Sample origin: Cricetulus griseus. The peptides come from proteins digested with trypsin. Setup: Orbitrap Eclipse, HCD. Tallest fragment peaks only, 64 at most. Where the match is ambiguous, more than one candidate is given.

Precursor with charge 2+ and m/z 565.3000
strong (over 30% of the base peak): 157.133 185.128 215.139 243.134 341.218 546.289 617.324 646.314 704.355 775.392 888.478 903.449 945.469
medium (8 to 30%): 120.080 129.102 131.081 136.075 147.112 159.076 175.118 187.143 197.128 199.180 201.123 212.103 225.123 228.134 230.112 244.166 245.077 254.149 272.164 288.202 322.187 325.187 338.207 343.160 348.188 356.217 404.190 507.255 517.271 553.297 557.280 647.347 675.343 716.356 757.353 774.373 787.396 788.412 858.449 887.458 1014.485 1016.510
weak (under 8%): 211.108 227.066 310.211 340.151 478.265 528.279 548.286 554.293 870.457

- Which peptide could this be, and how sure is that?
  LASAAYPDPPK 0.90

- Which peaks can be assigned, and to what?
  129.102 = y1-H2O | 136.075 = imm Y | 147.112 = y1 | 157.133 = a2 | 185.128 = b2 | 212.103 = internal ASA-H2O | 230.112 = internal ASA | 244.166 = y2 | 254.149 = b3-H2O | 272.164 = b3 | 325.187 = b4-H2O | 341.218 = y3 | 553.297 = y5 | 716.356 = y6 | 787.396 = y7 | 945.469 = y9 | 1016.510 = y10
Likely also present: EDLQELNDR, charge 2, m/z 566.27; its peaks: 175.118 = y1 | 245.077 = b2 | 404.190 = y3 | 517.271 = y4 | 646.314 = y5 | 774.373 = y6 | 887.458 = y7